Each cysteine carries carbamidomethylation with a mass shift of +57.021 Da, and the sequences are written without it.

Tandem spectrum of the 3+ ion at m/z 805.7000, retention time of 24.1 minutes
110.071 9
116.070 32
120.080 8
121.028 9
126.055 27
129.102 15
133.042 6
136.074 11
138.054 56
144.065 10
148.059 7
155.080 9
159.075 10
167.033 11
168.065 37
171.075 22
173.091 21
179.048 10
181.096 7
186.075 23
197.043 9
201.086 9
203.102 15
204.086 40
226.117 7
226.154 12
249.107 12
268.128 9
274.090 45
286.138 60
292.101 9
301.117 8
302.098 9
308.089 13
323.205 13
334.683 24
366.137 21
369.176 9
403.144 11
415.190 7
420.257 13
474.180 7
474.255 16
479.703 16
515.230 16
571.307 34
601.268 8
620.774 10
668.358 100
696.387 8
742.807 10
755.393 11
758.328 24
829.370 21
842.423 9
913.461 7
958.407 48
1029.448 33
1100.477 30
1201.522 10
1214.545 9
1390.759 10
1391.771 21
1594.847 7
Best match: (ac)-SDEREVAEAATGEDASSPPPKTE
Match confidence: near certain, 99%
Other contenders: none in contention
Monoisotopic mass: 2414.0721 Da
Share of listed intensity explained: 45%
Bond coverage: 14 of 22
From protein: Synaptic vesicle membrane protein VAT-1 homolog (VAT1, Q99536)
Precursor neutral mass: 2414.078 Da
Ion assignments: 668.358 = y6 | 958.407 = b8 | 571.307 = y5 | 1029.448 = b9 | 1100.477 = b10 | 334.683 = y6²⁺ | 758.328 = b6 | 829.370 = b7 | 474.255 = y4 | 515.230 = b9²⁺ | 479.703 = b8²⁺ | 420.257 = internal PPPK | 323.205 = internal PPK | 249.107 = y2 | 755.393 = y7 | 403.144 = internal TGED | 620.774 = b12-H2O²⁺ | 1201.522 = b11 | 742.807 = b14-H2O²⁺ | 842.423 = y8 | 1214.545 = y12 | 302.098 = internal GED | 369.176 = internal SSPP | 601.268 = b11²⁺ | 913.461 = y9 | 415.190 = b7²⁺ | 148.059 = y1

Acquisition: Derived from Homo sapiens. Sample conditions: material: urine; clinical group: healthy; extract: endogenous peptide fraction (ultrafiltrate); fraction: fraction 6; method: LC-MS/MS, Q Exactive. Fragmentation was done with HCD.